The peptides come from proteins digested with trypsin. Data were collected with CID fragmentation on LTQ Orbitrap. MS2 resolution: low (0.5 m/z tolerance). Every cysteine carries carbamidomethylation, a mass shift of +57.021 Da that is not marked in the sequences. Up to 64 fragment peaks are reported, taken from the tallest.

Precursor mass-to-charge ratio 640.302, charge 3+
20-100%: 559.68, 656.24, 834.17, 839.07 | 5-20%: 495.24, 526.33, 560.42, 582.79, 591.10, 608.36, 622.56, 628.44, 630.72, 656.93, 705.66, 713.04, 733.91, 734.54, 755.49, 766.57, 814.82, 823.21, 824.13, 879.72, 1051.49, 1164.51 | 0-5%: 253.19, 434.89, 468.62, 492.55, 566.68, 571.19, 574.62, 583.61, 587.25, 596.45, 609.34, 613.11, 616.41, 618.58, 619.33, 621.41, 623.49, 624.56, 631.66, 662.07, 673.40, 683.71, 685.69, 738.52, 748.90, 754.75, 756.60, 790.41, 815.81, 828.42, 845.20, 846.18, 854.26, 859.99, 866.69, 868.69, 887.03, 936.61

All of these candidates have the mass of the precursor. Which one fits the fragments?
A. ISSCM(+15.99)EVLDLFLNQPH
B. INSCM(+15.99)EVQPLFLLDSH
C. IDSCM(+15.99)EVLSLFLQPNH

The answer is A.

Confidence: 99%
Ion assignments:
656.24: b11(2+)
834.17: b14(2+)
823.21: b7
608.36: y5
713.04: b12(2+)
495.24: y4
1051.49: b9
755.49: y6
582.79: b10(2+)
526.33: b9(2+)
1164.51: b10
824.13: b7 M+1
859.99: y14(2+)
253.19: y2
756.60: y6 M+1
609.34: y5 M+1